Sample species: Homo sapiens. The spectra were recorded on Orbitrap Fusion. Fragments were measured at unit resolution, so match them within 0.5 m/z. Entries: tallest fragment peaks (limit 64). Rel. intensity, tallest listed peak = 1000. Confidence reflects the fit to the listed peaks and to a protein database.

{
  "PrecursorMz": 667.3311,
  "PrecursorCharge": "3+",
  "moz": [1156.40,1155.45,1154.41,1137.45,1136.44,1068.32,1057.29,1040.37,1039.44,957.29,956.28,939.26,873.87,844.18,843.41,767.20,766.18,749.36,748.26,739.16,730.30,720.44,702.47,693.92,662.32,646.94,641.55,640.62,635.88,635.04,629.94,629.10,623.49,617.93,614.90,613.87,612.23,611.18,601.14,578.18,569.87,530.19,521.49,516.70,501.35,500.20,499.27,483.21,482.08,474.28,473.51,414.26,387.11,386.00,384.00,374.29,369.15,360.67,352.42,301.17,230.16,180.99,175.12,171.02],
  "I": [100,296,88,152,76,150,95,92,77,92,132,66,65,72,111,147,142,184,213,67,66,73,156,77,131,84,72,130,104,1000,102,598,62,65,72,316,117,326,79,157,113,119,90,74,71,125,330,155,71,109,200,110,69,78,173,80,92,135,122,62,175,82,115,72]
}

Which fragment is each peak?
  175.12 y1
  386.00 y3
  499.27 y4
  613.87 y5
  956.28 y8
  1137.45 y9
  617.93 y10++
  301.17 b1
  414.26 b2
  629.10 b4
  766.18 b5
  693.92 b10++
  482.08 y4-NH3
  939.26 y8-NH3
  1039.44 y9-H3PO4
  1136.44 y10-H3PO4
  483.21 b3-H2O
  611.18 b4-H2O
  748.26 b5-H2O
  473.51 b7-H3PO4++
  530.19 b8-H3PO4++
  702.47 b11-H3PO4++
  601.14 a4
  635.04 precursor-H3PO4+++
  500.20 y4 isotope
  612.23 b4-H2O isotope
  614.90 y5 isotope
  629.94 b4 isotope
  957.29 y8 isotope

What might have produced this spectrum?
1. (+229.16)-ALSQHPT(+79.97)LNDDLPNR (98%)

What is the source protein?
Flavin-containing monooxygenase 5 (FMO5, P49326), residues 278 to 292.

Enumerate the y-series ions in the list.
y1, y3, y4, y5, y8, y9 and y10.

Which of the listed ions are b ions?
b1, b2, b4, b5 and b10.

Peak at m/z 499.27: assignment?
The m/z 499.27 peak is y4, meaning the last 4 residues (LPNR), charge 1+.